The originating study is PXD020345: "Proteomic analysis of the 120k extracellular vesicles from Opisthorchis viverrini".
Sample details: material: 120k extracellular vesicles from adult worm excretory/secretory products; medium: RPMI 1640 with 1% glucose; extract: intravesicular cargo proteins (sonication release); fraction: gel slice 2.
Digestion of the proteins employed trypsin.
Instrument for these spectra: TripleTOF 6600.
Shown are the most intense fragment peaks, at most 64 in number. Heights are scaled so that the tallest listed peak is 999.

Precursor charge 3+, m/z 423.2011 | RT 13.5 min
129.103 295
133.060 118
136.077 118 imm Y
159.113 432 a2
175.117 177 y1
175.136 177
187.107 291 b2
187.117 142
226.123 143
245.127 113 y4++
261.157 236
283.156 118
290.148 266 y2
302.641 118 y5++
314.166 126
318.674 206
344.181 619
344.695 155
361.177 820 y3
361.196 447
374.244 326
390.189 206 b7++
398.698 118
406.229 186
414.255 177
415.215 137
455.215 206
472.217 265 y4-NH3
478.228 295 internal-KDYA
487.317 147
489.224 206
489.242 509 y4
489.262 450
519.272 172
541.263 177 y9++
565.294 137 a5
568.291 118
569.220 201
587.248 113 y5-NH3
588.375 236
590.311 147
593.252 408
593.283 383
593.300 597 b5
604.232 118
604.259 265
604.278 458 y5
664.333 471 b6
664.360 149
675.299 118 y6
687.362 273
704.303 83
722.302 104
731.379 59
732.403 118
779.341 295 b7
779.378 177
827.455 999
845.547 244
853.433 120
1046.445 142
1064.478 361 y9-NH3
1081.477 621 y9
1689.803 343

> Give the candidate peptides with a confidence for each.
SVKDYADQADR
Reliability: 0.99

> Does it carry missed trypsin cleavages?
1 skipped, after K3.